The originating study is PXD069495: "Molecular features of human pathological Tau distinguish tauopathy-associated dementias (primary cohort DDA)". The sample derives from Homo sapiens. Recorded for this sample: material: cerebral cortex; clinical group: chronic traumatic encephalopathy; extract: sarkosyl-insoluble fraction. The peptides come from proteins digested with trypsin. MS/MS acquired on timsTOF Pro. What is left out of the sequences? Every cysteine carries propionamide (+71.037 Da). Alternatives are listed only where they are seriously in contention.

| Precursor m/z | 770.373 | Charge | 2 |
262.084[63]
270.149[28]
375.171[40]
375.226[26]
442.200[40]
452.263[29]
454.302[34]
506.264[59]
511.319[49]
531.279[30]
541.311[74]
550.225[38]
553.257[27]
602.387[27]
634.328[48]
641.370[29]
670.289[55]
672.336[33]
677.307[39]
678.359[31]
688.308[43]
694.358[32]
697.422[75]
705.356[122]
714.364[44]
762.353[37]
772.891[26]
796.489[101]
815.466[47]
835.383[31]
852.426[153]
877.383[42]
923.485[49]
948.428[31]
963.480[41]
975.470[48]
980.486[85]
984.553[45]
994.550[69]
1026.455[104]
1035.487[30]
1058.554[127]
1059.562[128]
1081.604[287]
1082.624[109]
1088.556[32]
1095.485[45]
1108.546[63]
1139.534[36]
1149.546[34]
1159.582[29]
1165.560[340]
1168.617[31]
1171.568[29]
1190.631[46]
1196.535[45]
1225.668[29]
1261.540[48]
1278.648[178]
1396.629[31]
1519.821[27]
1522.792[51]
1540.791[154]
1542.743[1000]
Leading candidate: SCIGQQFAQMEVK [99%]
Mods: only the fixed ones
Chemical formula: C65H106N18O21S2
Matched intensity: 26%
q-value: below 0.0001
Species: Homo sapiens
Order not shown by the fragments: S1-C2, E11-K13
Explained peaks:
262.08: b2
375.17: b3
375.23: y3
506.26: y4
634.33: y5
670.29: b6-H2O
688.31: b6
705.36: y6
835.38: b7
852.43: y7
980.49: y8
1108.55: y9
1165.56: y10
1278.65: y11